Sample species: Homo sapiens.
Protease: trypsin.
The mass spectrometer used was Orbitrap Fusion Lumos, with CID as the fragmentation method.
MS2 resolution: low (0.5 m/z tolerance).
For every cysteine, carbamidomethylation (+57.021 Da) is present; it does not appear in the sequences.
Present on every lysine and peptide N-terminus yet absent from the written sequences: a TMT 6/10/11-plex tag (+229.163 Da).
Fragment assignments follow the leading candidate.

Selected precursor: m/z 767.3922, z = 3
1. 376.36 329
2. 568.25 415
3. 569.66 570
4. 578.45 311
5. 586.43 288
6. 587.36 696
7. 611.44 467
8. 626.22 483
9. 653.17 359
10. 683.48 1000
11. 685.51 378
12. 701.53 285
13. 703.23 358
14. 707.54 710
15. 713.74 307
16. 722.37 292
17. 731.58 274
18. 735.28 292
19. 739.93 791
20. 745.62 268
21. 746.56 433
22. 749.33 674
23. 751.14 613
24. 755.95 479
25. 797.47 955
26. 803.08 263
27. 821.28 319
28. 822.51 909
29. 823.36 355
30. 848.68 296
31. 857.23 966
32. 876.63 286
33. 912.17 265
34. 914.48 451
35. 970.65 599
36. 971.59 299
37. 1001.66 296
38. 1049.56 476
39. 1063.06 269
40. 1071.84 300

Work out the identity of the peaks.
y1 376.36, b8²⁺ 569.66, y3 578.45, b3 587.36, b9²⁺ 626.22, b10²⁺ 683.48, y4 707.54, b11²⁺ 739.93, b12²⁺ 797.47, y5 822.51, y5 13C 823.36, y13-H2O²⁺ 848.68, b6 914.48, b7 1001.66, y7 1049.56

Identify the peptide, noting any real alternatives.
ELDPDDSHLNLDETTK
Reliability: very strong

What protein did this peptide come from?
Bromodomain-containing protein 9 (BRD9, Q9H8M2), residues 514 to 529.

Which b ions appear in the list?
b3, b6, b7, b8, b9, b10, b11 and b12.

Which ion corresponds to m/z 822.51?
The m/z 822.51 peak is y5, meaning the last 5 residues (DETTK), charge 1+.

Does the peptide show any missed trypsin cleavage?
Missed sites: 0.